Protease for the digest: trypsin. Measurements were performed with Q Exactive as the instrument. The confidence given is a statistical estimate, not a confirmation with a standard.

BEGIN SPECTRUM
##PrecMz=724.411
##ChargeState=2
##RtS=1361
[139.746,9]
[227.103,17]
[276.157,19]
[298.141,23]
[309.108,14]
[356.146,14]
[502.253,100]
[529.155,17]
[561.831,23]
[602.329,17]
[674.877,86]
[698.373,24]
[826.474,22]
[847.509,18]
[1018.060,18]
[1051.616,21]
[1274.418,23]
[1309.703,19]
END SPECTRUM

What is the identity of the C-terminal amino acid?
The residue is lysine (K).

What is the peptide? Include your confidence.
  VPEAPKKPVPEEK 0.99

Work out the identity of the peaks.
227.10 -> PE internal | 276.16 -> y2 | 298.14 -> PEA internal | 356.15 -> PEE internal | 502.25 -> y4 | 561.83 -> y10++ | 674.88 -> y12++ | 698.37 -> y6 | 826.47 -> y7 | 847.51 -> b8 | 1051.62 -> y9

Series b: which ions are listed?
b8.

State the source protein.
Titin (Ttn, A2ASS6), residues 10202 to 10214.

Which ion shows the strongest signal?
m/z 502.253: y4, the last 4 residues (PEEK), charge 1+.